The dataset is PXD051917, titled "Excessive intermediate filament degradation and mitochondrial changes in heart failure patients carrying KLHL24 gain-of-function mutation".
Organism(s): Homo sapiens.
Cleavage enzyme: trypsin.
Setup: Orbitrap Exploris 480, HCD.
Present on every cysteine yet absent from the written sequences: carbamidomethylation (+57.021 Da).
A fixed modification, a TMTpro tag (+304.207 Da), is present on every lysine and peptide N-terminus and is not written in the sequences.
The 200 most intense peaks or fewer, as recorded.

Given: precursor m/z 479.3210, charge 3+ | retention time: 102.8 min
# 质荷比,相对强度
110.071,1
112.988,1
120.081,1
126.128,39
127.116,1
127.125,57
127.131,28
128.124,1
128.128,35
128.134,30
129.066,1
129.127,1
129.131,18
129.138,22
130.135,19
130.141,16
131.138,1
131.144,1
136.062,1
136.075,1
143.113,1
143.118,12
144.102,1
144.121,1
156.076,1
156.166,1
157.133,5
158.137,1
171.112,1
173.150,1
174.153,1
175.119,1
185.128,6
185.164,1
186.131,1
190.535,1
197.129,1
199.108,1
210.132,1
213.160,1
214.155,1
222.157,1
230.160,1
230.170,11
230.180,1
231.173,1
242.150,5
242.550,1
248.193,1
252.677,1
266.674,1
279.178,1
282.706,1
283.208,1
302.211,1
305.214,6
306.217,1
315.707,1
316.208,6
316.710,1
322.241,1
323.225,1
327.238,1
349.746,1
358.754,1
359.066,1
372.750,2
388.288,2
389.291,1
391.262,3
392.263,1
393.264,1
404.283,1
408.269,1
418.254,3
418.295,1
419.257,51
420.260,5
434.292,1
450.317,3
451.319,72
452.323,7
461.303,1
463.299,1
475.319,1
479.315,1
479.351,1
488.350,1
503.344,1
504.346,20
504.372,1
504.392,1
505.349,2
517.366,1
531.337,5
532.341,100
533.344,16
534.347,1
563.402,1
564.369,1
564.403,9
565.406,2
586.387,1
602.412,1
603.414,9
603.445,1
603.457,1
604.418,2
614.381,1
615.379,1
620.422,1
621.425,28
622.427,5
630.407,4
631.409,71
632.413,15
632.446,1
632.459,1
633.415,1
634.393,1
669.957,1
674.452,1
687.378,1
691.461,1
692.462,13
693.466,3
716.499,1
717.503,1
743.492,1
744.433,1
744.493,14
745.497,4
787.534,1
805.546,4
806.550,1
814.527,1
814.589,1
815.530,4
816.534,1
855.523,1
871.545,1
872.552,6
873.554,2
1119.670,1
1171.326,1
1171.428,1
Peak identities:
  451.319 y1 +K
  564.403 y2 +I
  282.706 y2 2+
  621.425 y3 +G
  692.462 y4 +A
  805.546 y5 +L
  302.211 y6 3+ +V
  419.257 b1 +N
  532.341 b2 +L
  631.409 b3 +V
  744.493 b4 +L
  815.530 b5 +A
  872.552 b6 +G
  434.292 y1-NH3
  674.452 y4-H2O
  614.381 b3-NH3
  855.523 b6-NH3
  391.262 a1
  504.346 a2
  603.414 a3
  716.499 a4
  787.534 a5
  129.066 int(AG)
  143.118 int(GI-CO)
  157.133 int(LA-CO)
  171.112 int(GI)
  185.128 int(LA)
  185.164 int(LV-CO)
  213.160 int(LV)
  242.150 int(LAG)
  305.214 tag ion
  126.128 reporter ion
  127.125 reporter ion
  127.131 reporter ion
  128.124 reporter ion
  128.128 reporter ion
  128.134 reporter ion
  129.127 reporter ion
  129.131 reporter ion
  129.138 reporter ion
  130.135 reporter ion
  130.141 reporter ion
  131.138 reporter ion
  131.144 reporter ion
  144.121 int(GI-CO) isotope
  158.137 int(LA-CO) isotope
  186.131 int(LA) isotope
  283.208 y2 2+ isotope
  306.217 tag ion isotope
  392.263 a1 isotope
  393.264 a1 2nd isotope
  420.260 b1 isotope
  452.323 y1 isotope
  505.349 a2 isotope
  533.344 b2 isotope
  534.347 b2 2nd isotope
  565.406 y2 isotope
  604.418 a3 isotope
  615.379 b3-NH3 isotope
  622.427 y3 isotope
  632.413 b3 isotope
  633.415 b3 2nd isotope
  693.466 y4 isotope
  717.503 a4 isotope
  745.497 b4 isotope
  806.550 y5 isotope
  816.534 b5 isotope
  873.554 b6 isotope
Leading candidate: NLVLAGIK - 99%
Mods: only the fixed ones; Molecular formula: C54[13C]14H120N12[15N]4O16; Monoisotopic mass: 1434.9419 Da; Mass error: -0.5 ppm; Intensity explained: 92%; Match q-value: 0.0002